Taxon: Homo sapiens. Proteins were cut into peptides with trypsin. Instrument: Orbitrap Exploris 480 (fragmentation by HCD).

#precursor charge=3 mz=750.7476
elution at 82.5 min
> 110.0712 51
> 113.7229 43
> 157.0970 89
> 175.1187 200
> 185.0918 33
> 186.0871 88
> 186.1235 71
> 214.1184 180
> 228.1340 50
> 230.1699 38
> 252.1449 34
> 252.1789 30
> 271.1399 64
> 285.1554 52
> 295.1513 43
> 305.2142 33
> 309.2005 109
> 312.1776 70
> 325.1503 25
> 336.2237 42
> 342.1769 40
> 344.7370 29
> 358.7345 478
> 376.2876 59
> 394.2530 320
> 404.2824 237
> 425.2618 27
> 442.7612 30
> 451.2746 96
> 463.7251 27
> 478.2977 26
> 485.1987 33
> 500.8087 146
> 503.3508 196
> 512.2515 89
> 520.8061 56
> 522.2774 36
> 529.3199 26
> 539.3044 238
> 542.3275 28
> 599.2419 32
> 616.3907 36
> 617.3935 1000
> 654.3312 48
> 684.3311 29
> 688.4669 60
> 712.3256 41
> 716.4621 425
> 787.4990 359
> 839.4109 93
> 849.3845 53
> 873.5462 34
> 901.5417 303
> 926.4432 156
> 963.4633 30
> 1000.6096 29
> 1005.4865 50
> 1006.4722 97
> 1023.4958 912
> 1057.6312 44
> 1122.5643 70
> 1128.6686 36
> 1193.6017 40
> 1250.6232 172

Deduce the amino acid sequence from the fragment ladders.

The precursor ion (m/z 750.7476, charge 3+) has a neutral mass of 2249.221 Da.

y series, read from the C-terminus, starting from water plus a proton (19.018):
y1 175.1187: +156.1009 = R
y2 312.1776: +137.0589 = H
y3 425.2618: +113.0842 = L/I
y4 539.3044: +114.0426 = N
y5 654.3312: +115.0268 = D
y7 839.4109: +185.0797 = a gap that could be A + N, or G + Q
y8 926.4432: +87.0323 = S
y9 1023.4958: +97.0526 = P
y10 1122.5643: +99.0685 = V
y11 1193.6017: +71.0374 = A
y12 1250.6232: +57.0215 = G
From the last y ion to the intact peptide (MH+): 999.61 = an unresolved gap

b series, read from the N-terminus, beginning at a proton (1.007):
b1 404.2824: +403.2751 = V with the terminal +304.21
b2 503.3508: +99.0684 = V
b3 617.3935: +114.0427 = N
b4 716.4621: +99.0686 = V
b5 787.4990: +71.0369 = A
b6 901.5417: +114.0427 = N
b7 1000.6096: +99.0679 = V
b8 1057.6312: +57.0216 = G
b9 1128.6686: +71.0374 = A

Partial sequence: [TMTpro]-VVNVANVGAVPS[185.0797 Da]DNLHR. Leu and Ile weigh the same, so both are written L.

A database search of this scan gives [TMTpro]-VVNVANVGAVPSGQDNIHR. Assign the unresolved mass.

- GQ: calculated 185.080, observed 185.0797
Peptide mass: 2249.220 Da (calculated).

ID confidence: very strong
What each peak is:
mz,ion
617.39,b3
1023.50,y9
716.46,b4
787.50,b5
901.54,b6
539.30,y4
404.28,b1
175.12,y1
503.35,b2
214.12,internal VN
1250.62,y12
926.44,y8
1006.47,y9-17
839.41,y7
512.25,y9^2
157.10,internal VG
186.09,internal AN
186.12,internal VN-28
1122.56,y10
312.18,y2
271.14,internal NVG
688.47,a4
376.29,a1
285.16,internal NVA
110.07,immonium H
228.13,internal NI
1005.49,y9-18
654.33,y5
1057.63,b8
295.15,y2-17
1193.60,y11
342.18,internal ANVG
522.28,y4-17
1128.67,b9
873.55,a6
485.20,internal PSGQD
305.21,intact tag
185.09,internal PS
599.24,internal PSGQDN
1000.61,b7
463.73,y8^2
425.26,y3